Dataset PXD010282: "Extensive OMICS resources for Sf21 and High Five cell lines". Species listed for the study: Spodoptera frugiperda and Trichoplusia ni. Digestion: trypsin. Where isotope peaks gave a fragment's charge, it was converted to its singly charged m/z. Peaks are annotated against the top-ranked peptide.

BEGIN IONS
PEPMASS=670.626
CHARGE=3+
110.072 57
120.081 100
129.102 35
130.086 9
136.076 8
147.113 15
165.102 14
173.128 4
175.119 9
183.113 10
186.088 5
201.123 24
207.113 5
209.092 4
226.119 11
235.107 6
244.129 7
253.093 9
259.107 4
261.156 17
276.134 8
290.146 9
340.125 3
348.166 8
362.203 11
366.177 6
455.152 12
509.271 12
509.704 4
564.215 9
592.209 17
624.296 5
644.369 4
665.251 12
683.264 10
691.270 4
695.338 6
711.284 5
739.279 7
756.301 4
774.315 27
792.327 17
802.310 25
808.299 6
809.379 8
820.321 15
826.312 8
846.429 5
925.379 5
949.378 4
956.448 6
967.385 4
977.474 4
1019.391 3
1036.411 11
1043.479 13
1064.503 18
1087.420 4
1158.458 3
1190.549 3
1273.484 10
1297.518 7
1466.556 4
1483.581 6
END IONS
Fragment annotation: 147.11: y1+ | 261.16: y2+ | 362.20: y3+ | 509.27: y4+ | 624.30: y5+ | 695.34: y6+ | 809.38: y7+ | 956.45: y8+ | 1043.48: y9+ | 1190.55: y10+ | 366.18: b3+ | 683.26: b6+ | 820.32: b7+ | 967.39: b8+ | 129.10: y1-H2O+ | 130.09: y1-NH3+ | 244.13: y2-NH3+ | 665.25: b6-H2O+ | 802.31: b7-H2O+ | 949.38: b8-H2O+ | 1036.41: b9-H2O+ | 1297.52: b11-H2O+ | 1483.58: b13-H2O+ | 201.12: a2+ | 792.33: a7+ | 186.09: int NA | 207.11: int FS-CO | 235.11: int FS | 253.09: int HD | 340.13: int HDS | 455.15: int HDSD | 110.07: imm. H | 120.08: imm. F
Peptide call: EVHDSDHFSFNADFTNK, confident
PTMs: none
Chemical formula: C88H120N24O31
Explained intensity: 67%
Bond coverage: 12 of 16
Order not fixed by the main ion series: E1-H3, D4-D6